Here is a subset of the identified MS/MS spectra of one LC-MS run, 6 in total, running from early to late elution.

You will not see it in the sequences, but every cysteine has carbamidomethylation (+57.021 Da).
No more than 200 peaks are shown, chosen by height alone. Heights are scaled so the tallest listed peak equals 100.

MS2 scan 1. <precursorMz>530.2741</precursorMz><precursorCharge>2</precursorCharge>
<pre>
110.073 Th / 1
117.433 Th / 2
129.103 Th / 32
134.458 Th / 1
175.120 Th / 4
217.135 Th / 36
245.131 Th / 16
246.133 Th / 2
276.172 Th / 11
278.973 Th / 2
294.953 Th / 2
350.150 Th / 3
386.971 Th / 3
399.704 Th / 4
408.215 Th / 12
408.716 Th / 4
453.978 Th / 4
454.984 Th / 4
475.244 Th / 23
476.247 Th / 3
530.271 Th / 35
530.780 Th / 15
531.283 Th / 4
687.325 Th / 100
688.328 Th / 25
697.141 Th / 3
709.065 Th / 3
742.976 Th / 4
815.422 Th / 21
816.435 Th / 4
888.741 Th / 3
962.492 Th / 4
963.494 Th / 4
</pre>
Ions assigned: 687.325 -> y5 | 217.135 -> a2 | 688.328 -> y5 isotope | 475.244 -> y3 | 815.422 -> y6 | 245.131 -> b2 | 408.215 -> y6^2 | 276.172 -> FK internal | 175.120 -> y1 | 962.492 -> y7 | 399.704 -> y6-NH3^2 | 963.494 -> y7 isotope | 408.716 -> y6^2 isotope | 476.247 -> y3 isotope | 350.150 -> PDH internal | 246.133 -> b2 isotope | 110.073 -> immonium H
Proposed peptides:
1) PFKPDHYR - 99%
Mods: none
Intensity explained: 69%
Protein match: Adenosylhomocysteinase (AHCY, P23526)
Residues whose order the peaks leave open: P4-D5, H6-Y7

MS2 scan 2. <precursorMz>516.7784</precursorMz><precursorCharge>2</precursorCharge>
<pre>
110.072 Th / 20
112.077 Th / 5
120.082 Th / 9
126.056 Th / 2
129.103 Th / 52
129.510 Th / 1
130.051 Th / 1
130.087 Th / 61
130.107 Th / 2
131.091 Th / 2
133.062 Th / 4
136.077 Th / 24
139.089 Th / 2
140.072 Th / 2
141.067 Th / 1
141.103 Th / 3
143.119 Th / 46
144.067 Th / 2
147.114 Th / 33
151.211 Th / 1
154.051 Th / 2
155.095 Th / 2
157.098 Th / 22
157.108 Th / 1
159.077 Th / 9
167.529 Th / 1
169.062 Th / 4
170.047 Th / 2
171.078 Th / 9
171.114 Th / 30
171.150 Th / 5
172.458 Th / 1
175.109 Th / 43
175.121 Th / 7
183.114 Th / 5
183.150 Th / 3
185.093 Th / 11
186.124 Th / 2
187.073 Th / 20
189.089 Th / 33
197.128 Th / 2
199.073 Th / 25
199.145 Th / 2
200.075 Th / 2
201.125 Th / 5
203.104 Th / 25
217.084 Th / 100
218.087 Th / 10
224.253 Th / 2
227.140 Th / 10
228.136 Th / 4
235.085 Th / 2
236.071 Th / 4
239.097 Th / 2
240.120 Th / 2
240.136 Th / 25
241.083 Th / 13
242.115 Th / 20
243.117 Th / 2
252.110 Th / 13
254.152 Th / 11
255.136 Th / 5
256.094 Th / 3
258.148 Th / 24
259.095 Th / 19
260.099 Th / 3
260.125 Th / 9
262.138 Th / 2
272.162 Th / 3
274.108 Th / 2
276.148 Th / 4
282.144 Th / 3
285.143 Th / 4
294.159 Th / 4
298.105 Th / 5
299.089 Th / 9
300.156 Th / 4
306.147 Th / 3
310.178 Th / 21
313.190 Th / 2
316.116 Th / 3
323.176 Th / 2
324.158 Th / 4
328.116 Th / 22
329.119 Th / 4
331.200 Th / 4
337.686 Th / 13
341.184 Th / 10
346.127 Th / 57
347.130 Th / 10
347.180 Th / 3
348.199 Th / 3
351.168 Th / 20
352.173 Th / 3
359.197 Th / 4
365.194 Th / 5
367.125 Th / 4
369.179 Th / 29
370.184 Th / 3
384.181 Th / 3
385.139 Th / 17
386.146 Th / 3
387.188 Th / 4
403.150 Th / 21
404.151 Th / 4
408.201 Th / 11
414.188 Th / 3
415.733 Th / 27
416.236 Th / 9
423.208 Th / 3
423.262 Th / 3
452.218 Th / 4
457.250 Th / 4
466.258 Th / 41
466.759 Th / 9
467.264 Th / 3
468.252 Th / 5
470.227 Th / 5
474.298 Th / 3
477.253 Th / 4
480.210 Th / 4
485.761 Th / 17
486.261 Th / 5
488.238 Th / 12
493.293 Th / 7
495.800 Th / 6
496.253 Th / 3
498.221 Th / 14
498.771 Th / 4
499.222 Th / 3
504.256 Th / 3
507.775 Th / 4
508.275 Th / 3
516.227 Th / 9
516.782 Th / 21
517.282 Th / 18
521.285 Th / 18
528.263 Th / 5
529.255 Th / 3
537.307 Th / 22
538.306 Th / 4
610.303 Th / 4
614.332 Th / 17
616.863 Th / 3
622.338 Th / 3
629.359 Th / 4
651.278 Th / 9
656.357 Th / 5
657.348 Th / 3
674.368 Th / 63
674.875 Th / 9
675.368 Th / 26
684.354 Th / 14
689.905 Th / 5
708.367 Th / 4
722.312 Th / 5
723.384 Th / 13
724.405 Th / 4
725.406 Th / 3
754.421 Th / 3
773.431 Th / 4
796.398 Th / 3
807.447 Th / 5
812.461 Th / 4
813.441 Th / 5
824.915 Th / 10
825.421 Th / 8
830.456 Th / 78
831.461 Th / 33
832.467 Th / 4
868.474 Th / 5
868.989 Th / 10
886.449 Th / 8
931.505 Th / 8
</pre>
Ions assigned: 830.456 -> y7 | 674.368 -> y5 | 130.087 -> y1-NH3 | 129.103 -> y1-H2O | 175.109 -> a2 | 466.258 -> y8^2 | 147.114 -> y1 | 831.461 -> y7 isotope | 415.733 -> y7^2 | 675.368 -> y5 isotope | 240.136 -> TGV-H2O internal | 203.104 -> b2 | 258.148 -> TGV internal | 136.077 -> immonium Y | 537.307 -> y4 | 310.178 -> y2 | 516.782 -> precursor^2 | 110.072 -> immonium H | 242.115 -> b3-H2O | 517.282 -> precursor^2 isotope | 723.384 -> b7 | 337.686 -> y5^2 | 185.093 -> b2-H2O | 408.201 -> GVHN internal | 341.184 -> b4-H2O | 416.236 -> y7^2 isotope | 466.759 -> y8^2 isotope | 260.125 -> b3 | 886.449 -> b8 | 931.505 -> y8 | 365.194 -> HNL internal | 528.263 -> HNLY internal | 813.441 -> y7-NH3 | 457.250 -> y8-H2O^2 | 832.467 -> y7 2nd isotope | 610.303 -> b6 | 294.159 -> GVH internal | 331.200 -> a4 | 359.197 -> b4 | 773.431 -> y6 | 538.306 -> y4 isotope | 507.775 -> precursor-H2O^2 | 423.262 -> y3 | 508.275 -> precursor-H2O^2 isotope | 496.253 -> b5 | 467.264 -> y8^2 2nd isotope | 657.348 -> y5-NH3 | 243.117 -> b3-H2O isotope | 131.091 -> y1-NH3 isotope
Proposed peptides:
1) TTGVHNLYK - 99%
Mods: none
Intensity explained: 46%
Protein match: Adenosylhomocysteinase (AHCY, P23526)
Residues whose order the peaks leave open: none

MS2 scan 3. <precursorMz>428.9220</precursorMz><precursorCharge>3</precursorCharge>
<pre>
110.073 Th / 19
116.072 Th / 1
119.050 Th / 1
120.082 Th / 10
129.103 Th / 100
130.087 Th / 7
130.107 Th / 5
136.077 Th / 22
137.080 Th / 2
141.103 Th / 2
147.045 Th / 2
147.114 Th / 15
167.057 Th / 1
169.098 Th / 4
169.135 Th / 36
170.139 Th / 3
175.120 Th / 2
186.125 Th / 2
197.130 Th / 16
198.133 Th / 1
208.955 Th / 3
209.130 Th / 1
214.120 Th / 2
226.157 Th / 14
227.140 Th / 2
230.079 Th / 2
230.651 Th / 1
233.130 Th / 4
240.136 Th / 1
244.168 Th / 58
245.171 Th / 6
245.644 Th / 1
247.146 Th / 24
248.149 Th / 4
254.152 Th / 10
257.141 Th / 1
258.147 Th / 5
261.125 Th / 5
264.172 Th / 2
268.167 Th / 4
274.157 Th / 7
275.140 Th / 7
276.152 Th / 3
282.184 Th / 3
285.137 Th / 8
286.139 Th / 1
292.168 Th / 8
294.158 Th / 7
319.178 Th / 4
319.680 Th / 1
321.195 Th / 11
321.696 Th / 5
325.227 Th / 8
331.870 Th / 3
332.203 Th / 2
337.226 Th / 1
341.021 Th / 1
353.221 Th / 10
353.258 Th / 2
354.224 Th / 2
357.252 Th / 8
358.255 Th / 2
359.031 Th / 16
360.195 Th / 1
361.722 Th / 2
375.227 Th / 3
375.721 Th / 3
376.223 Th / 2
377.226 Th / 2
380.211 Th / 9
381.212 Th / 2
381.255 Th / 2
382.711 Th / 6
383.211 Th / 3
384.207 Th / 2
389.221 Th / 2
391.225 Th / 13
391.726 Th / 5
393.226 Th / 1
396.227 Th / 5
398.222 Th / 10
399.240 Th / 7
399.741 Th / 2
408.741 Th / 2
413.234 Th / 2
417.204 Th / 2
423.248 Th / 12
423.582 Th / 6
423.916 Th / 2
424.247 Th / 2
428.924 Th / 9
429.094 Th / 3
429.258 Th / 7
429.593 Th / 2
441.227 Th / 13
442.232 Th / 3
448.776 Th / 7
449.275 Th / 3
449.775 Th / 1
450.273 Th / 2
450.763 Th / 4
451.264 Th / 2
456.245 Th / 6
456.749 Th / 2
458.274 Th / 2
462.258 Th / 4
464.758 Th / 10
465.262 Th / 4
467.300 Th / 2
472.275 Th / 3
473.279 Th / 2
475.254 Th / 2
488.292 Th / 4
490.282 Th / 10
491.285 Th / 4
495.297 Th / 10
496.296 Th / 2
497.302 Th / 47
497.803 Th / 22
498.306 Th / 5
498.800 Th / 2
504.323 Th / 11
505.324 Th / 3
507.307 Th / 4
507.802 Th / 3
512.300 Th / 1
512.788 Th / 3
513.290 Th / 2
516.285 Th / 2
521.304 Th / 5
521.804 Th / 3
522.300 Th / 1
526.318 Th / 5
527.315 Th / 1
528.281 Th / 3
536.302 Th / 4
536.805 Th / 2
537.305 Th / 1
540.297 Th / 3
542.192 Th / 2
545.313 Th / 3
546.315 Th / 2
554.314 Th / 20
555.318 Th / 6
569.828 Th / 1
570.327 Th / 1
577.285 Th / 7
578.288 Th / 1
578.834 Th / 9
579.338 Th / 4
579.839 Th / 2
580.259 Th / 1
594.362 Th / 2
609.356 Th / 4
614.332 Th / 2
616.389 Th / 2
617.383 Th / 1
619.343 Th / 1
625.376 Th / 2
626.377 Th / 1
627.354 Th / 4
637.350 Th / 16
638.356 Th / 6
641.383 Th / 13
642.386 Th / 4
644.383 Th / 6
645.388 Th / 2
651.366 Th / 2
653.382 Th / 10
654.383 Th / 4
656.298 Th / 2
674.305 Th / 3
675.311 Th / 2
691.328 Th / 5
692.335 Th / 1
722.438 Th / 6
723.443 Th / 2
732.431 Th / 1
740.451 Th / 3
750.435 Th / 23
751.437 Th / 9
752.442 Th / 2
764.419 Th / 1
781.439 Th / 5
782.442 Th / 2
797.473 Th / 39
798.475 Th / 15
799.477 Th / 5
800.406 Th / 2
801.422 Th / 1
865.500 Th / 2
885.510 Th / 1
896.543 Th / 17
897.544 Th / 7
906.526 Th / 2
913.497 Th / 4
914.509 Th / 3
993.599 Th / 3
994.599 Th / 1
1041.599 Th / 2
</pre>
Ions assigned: 129.103 -> y1-H2O | 244.168 -> y2 | 497.302 -> y9^2 | 797.473 -> y7 | 169.135 -> PV-CO internal | 136.077 -> immonium Y | 497.803 -> y9^2 isotope | 110.073 -> immonium H | 896.543 -> y8 | 637.350 -> PVGVHF internal | 197.130 -> PV internal | 798.475 -> y7 isotope | 147.114 -> y1 | 226.157 -> y2-H2O | 391.225 -> b7^2 | 641.383 -> y5 | 441.227 -> GVHF internal | 423.248 -> precursor-NH3^3 | 504.323 -> y4 | 321.195 -> y5^2 | 120.082 -> immonium F | 464.758 -> b8^2 | 353.221 -> PVGV internal | 254.152 -> PVG internal | 398.222 -> HFL internal | 490.282 -> PVGVH internal | 578.834 -> y10^2 | 428.924 -> precursor^3 | 292.168 -> b2 | 285.137 -> HF internal | 357.252 -> y3 | 130.087 -> y1-NH3 | 429.258 -> precursor^3 isotope | 275.140 -> b2-NH3 | 274.157 -> b2-H2O | 448.776 -> y8^2 | 897.544 -> y8 isotope | 399.240 -> y7^2 | 294.158 -> GVH internal | 382.711 -> b7-NH3^2 | 423.582 -> precursor-NH3^3 isotope | 644.383 -> b6 | 456.245 -> b8-NH3^2 | 638.356 -> PVGVHF internal isotope | 245.171 -> y2 isotope | 498.306 -> y9^2 2nd isotope | 321.696 -> y5^2 isotope | 781.439 -> b7 | 130.107 -> y1-H2O isotope | 261.125 -> YP internal | 391.726 -> b7^2 isotope | 521.304 -> b9^2 | 799.477 -> y7 2nd isotope | 488.292 -> b4 | 579.338 -> y10^2 isotope | 465.262 -> b8^2 isotope | 233.130 -> YP-CO internal | 642.386 -> y5 isotope | 627.354 -> b6-NH3 | 491.285 -> PVGVH internal isotope | 383.211 -> b7-NH3^2 isotope | 331.870 -> y9^3 | 449.275 -> y8^2 isotope | 505.324 -> y4 isotope | 170.139 -> PV-CO internal isotope | 740.451 -> y6 | 521.804 -> b9^2 isotope | 442.232 -> GVHF internal isotope | 993.599 -> y9 | 528.281 -> b5-NH3 | 512.788 -> b9-NH3^2 | 545.313 -> b5 | 384.207 -> VHF internal | 423.916 -> precursor-NH3^3 2nd isotope | 456.749 -> b8-NH3^2 isotope | 645.388 -> b6 isotope | 429.593 -> precursor^3 2nd isotope | 616.389 -> a6 | 579.839 -> y10^2 2nd isotope | 782.442 -> b7 isotope | 264.172 -> a2 | 546.315 -> b5 isotope | 513.290 -> b9-NH3^2 isotope | 399.741 -> y7^2 isotope | 358.255 -> y3 isotope | 389.221 -> b3 | 354.224 -> PVGV internal isotope | 137.080 -> immonium Y isotope | 227.140 -> y2-NH3 | 332.203 -> y9^3 isotope | 424.247 -> precursor-NH3^3 3rd isotope | 1041.599 -> b9 | 512.300 -> b9-H2O^2 | 449.775 -> y8^2 2nd isotope | 360.195 -> YPV internal | 569.828 -> b10^2 | 286.139 -> HF internal isotope | 257.141 -> HF-CO internal | 570.327 -> b10^2 isotope | 393.226 -> VGVH internal | 764.419 -> b7-NH3 | 994.599 -> y9 isotope | 198.133 -> PV internal isotope
Proposed peptides:
1) KYPVGVHFLPK - 99%
Mods: none
Intensity explained: 72%
Protein match: Adenosylhomocysteinase (AHCY, P23526)
Residues whose order the peaks leave open: none

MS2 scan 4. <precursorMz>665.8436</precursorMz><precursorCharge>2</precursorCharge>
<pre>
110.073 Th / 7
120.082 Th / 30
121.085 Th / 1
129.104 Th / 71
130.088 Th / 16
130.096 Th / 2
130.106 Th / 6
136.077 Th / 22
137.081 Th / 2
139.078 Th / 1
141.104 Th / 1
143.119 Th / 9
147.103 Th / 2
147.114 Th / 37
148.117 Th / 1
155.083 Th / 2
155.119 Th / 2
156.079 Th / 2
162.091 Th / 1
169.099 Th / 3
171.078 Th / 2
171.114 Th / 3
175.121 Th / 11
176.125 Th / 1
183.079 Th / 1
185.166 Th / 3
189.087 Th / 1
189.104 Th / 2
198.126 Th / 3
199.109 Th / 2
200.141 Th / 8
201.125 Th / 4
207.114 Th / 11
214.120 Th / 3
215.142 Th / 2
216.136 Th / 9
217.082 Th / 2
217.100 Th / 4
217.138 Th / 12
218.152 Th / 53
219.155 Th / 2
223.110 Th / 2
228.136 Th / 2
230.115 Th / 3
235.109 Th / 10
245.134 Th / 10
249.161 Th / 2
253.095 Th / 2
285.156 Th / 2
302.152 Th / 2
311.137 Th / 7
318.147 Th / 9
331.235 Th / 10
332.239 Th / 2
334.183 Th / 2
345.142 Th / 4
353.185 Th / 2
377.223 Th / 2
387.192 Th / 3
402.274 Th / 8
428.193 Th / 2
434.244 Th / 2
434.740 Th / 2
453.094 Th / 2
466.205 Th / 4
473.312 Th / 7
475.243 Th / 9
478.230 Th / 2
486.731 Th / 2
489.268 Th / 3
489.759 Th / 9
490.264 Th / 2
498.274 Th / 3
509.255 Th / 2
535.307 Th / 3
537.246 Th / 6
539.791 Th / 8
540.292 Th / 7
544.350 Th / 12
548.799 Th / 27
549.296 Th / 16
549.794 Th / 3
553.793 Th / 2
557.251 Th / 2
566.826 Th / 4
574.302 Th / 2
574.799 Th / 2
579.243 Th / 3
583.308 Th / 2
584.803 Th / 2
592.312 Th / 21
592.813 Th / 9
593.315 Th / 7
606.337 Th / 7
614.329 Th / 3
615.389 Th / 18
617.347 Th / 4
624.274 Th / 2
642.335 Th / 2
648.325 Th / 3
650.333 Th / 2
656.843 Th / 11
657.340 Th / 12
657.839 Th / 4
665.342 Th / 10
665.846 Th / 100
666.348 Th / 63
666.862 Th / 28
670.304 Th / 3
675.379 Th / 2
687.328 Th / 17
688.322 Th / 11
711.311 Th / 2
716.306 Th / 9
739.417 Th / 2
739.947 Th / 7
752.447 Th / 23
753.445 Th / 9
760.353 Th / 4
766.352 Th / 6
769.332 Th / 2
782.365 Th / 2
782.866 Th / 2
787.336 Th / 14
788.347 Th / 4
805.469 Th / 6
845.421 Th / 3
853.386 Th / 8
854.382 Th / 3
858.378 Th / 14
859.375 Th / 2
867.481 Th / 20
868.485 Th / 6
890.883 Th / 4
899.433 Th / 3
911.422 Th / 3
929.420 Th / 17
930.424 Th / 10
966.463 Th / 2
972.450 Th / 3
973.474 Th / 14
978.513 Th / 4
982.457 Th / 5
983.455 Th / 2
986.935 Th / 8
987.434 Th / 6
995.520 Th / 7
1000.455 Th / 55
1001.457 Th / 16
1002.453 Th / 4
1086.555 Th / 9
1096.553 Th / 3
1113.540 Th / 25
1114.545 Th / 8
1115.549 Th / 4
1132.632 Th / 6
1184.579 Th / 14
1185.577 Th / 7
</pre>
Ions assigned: 665.846 -> precursor^2 | 129.104 -> y1-H2O | 666.348 -> precursor^2 isotope | 1000.455 -> b10 | 218.152 -> y2 | 147.114 -> y1 | 120.082 -> immonium F | 548.799 -> y11^2 | 1113.540 -> b11 | 752.447 -> y8 | 592.312 -> y12^2 | 867.481 -> y9 | 615.389 -> y7 | 929.420 -> b9 | 1001.457 -> b10 isotope | 130.088 -> y1-NH3 | 549.296 -> y11^2 isotope | 1184.579 -> b12 | 858.378 -> b8 | 787.336 -> b7 | 544.350 -> y6 | 657.340 -> precursor-NH3^2 | 207.114 -> a2 | 656.843 -> precursor-H2O^2 | 930.424 -> b9 isotope | 235.109 -> b2 | 331.235 -> y3 | 318.147 -> b3-H2O | 592.813 -> y12^2 isotope | 489.759 -> y10-NH3^2 | 716.306 -> b6 | 753.445 -> y8 isotope | 200.141 -> y2-H2O | 539.791 -> y11-H2O^2 | 1114.545 -> b11 isotope | 402.274 -> y4 | 473.312 -> y5 | 110.073 -> immonium H | 1185.577 -> b12 isotope | 593.315 -> y12^2 2nd isotope | 540.292 -> y11-H2O^2 isotope | 130.106 -> y1-H2O isotope | 868.485 -> y9 isotope | 982.457 -> b10-H2O | 657.839 -> precursor-NH3^2 isotope | 1115.549 -> b11 2nd isotope | 217.100 -> b2-H2O | 201.125 -> y2-NH3 | 345.142 -> TQD internal | 978.513 -> y10-NH3 | 1002.453 -> b10 2nd isotope | 214.120 -> AAA internal | 579.243 -> b5 | 230.115 -> TQ internal | 549.794 -> y11^2 2nd isotope | 489.268 -> y10-H2O^2 | 498.274 -> y10^2 | 859.375 -> b8 isotope | 490.264 -> y10-NH3^2 isotope | 434.244 -> y9^2 | 983.455 -> b10-H2O isotope | 769.332 -> b7-H2O | 219.155 -> y2 isotope | 583.308 -> y12-H2O^2 | 332.239 -> y3 isotope | 171.078 -> ST-H2O internal | 285.156 -> AAAA internal | 253.095 -> DH internal | 121.085 -> immonium F isotope | 189.087 -> ST internal | 148.117 -> y1 isotope
Proposed peptides:
1) FSTQDHAAAAIAK - 99%
Mods: none
Intensity explained: 70%
Protein match: Adenosylhomocysteinase (AHCY, P23526)
Residues whose order the peaks leave open: none

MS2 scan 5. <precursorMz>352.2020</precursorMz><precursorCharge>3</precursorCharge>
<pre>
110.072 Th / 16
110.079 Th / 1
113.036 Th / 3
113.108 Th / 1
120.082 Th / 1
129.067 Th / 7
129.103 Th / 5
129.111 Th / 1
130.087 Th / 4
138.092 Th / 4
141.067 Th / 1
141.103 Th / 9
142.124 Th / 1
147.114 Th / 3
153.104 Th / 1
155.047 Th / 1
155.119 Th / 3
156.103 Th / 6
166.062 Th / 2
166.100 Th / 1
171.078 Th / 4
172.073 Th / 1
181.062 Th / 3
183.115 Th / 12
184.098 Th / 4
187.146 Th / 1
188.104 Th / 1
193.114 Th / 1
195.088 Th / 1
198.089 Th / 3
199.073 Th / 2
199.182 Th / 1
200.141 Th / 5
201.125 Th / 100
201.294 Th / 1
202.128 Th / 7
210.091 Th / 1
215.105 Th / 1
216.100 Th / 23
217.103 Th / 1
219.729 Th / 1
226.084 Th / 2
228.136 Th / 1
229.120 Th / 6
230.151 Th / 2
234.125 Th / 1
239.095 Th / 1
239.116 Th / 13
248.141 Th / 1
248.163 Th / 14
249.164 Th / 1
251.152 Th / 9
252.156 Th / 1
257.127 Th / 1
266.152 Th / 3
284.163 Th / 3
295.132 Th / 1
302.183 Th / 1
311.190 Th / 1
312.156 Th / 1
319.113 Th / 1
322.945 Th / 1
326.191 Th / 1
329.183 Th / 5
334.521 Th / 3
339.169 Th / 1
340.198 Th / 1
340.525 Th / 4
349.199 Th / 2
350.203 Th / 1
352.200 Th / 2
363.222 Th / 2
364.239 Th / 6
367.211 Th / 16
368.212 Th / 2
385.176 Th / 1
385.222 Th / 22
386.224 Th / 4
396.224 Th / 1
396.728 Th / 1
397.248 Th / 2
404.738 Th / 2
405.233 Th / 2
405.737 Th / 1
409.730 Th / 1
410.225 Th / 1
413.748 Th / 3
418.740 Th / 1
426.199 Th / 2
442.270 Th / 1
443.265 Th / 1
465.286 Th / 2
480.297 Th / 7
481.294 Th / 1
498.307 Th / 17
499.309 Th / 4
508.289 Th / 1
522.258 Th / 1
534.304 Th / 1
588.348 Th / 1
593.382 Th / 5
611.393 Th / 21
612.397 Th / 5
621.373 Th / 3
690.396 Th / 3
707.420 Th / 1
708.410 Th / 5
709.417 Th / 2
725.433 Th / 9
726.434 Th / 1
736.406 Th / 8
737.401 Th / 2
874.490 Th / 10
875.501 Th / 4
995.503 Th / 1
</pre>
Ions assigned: 201.125 -> a2 | 216.100 -> TN internal | 385.222 -> y3 | 611.393 -> y5 | 498.307 -> y4 | 110.072 -> immonium H | 367.211 -> y3-H2O | 248.163 -> y2 | 239.116 -> HT internal | 725.433 -> y6 | 251.152 -> IH internal | 202.128 -> a2 isotope | 480.297 -> y4-H2O | 229.120 -> b2 | 364.239 -> LIH internal | 129.103 -> y1-H2O | 708.410 -> y6-NH3 | 593.382 -> y5-H2O | 200.141 -> NL-CO internal | 329.183 -> LTN internal | 612.397 -> y5 isotope | 386.224 -> y3 isotope | 499.309 -> y4 isotope | 130.087 -> y1-NH3 | 198.089 -> TN-H2O internal | 147.114 -> y1 | 413.748 -> y7^2 | 405.233 -> y7-NH3^2 | 368.212 -> y3-H2O isotope | 363.222 -> y6^2 | 465.286 -> LIHT internal | 352.200 -> IHT internal | 230.151 -> y2-H2O | 404.738 -> y7-H2O^2 | 709.417 -> y6-NH3 isotope | 426.199 -> b4-H2O | 726.434 -> y6 isotope | 188.104 -> TN-CO internal | 193.114 -> y3^2 | 707.420 -> y6-H2O | 442.270 -> LTNL internal | 312.156 -> b3-H2O | 252.156 -> IH internal isotope | 405.737 -> y7-NH3^2 isotope | 217.103 -> TN internal isotope | 228.136 -> NL internal | 249.164 -> y2 isotope
Proposed peptides:
1) DLTNLIHTK - 99%
Mods: none
Intensity explained: 71%
Protein match: Adenosylhomocysteinase (AHCY, P23526)
Residues whose order the peaks leave open: D1-L2

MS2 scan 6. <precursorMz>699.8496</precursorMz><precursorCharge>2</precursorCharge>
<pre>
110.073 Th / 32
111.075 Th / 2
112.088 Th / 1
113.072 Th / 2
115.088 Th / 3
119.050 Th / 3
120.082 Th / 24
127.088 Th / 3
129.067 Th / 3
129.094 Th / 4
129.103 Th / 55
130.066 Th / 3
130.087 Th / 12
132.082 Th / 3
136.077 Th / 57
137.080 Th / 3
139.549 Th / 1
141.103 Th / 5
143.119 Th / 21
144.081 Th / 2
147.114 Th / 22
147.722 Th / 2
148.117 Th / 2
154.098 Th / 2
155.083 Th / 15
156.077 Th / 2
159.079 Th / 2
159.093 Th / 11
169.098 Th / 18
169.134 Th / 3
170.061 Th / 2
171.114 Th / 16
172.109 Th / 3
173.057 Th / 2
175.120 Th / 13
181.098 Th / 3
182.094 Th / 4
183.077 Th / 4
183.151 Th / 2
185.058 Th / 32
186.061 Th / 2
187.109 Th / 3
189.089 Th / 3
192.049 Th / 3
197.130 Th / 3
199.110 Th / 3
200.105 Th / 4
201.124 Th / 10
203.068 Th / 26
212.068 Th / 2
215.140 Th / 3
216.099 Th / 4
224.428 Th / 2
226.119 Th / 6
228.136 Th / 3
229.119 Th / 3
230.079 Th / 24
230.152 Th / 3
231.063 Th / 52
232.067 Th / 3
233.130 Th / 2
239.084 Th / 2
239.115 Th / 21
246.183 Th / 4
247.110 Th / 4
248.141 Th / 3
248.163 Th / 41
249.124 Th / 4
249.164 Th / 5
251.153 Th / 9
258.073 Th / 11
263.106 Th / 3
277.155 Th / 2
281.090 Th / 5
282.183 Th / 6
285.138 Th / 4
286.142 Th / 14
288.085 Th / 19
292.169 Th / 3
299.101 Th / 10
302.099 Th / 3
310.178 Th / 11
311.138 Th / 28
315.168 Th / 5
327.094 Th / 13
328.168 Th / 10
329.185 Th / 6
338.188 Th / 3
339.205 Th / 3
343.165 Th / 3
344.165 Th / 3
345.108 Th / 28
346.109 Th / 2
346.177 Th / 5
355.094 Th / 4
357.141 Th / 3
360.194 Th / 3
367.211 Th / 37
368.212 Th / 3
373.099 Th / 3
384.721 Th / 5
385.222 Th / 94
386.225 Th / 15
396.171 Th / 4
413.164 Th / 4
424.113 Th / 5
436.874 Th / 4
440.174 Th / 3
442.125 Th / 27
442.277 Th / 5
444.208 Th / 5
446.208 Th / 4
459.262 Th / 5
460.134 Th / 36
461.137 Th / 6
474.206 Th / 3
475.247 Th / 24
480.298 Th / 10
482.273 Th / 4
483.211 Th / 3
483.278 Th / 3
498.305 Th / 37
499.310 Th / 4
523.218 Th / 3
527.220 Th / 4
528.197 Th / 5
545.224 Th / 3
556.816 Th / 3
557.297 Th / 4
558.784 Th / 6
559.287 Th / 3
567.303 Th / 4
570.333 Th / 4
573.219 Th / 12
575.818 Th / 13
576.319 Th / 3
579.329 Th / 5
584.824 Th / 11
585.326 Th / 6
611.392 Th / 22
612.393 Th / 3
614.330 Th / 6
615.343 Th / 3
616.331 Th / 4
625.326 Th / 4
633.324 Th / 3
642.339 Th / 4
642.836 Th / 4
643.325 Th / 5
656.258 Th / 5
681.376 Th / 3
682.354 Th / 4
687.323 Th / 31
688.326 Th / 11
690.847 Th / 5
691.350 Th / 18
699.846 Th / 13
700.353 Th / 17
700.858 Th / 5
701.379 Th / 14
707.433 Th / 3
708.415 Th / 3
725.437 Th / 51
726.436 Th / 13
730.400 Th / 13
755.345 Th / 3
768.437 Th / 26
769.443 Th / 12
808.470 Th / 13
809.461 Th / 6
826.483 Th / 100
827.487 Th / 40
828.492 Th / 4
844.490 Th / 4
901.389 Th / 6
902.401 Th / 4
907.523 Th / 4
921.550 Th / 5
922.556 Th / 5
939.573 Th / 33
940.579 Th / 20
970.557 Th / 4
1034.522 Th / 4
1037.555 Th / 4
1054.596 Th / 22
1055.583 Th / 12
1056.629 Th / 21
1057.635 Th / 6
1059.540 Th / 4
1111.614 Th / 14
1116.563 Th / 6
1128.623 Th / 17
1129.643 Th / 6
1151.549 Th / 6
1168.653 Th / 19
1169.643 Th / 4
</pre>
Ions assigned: 826.483 -> y7 | 385.222 -> y3 | 129.103 -> y1-H2O | 231.063 -> b2 | 725.437 -> y6 | 248.163 -> y2 | 827.487 -> y7 isotope | 498.305 -> y4 | 367.211 -> y3-H2O | 460.134 -> b5 | 939.573 -> y8 | 110.073 -> immonium H | 345.108 -> b4 | 442.125 -> b5-H2O | 203.068 -> a2 | 230.079 -> DGG internal | 1054.596 -> y9 | 611.392 -> y5 | 147.114 -> y1 | 239.115 -> HT internal | 940.579 -> y8 isotope | 1168.653 -> y11 | 288.085 -> b3 | 386.225 -> y3 isotope | 1111.614 -> y10 | 286.142 -> GDL internal | 327.094 -> b4-H2O | 808.470 -> y7-H2O | 726.436 -> y6 isotope | 575.818 -> y11-H2O^2 | 573.219 -> b6 | 130.087 -> y1-NH3 | 584.824 -> y11^2 | 201.124 -> DL-CO internal | 480.298 -> y4-H2O | 251.153 -> IH internal | 585.326 -> y11^2 isotope | 1151.549 -> b11 | 461.137 -> b5 isotope | 901.389 -> b9 | 329.185 -> LTN internal | 809.461 -> y7-NH3 | 921.550 -> y8-H2O | 249.164 -> y2 isotope | 656.258 -> b7-H2O | 922.556 -> y8-H2O isotope | 690.847 -> precursor-H2O^2 | 642.339 -> y12^2 | 499.310 -> y4 isotope | 642.836 -> y12^2 isotope | 216.099 -> TN internal | 828.492 -> y7 2nd isotope | 612.393 -> y5 isotope | 368.212 -> y3-H2O isotope | 545.224 -> a6 | 708.415 -> y6-NH3 | 343.165 -> GGDL internal | 197.130 -> LT-H2O internal | 215.140 -> LT internal | 576.319 -> y11-H2O^2 isotope | 230.152 -> y2-H2O | 232.067 -> b2 isotope | 229.119 -> DL internal | 228.136 -> NL internal | 346.109 -> b4 isotope | 148.117 -> y1 isotope | 173.057 -> DG internal | 111.075 -> immonium H isotope
Proposed peptides:
1) DDGGDLTNLIHTK - 99%
Mods: none
Intensity explained: 57%
Protein match: Adenosylhomocysteinase (AHCY, P23526)
Residues whose order the peaks leave open: none

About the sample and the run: The sample comes from Homo sapiens. Fragmented using HCD.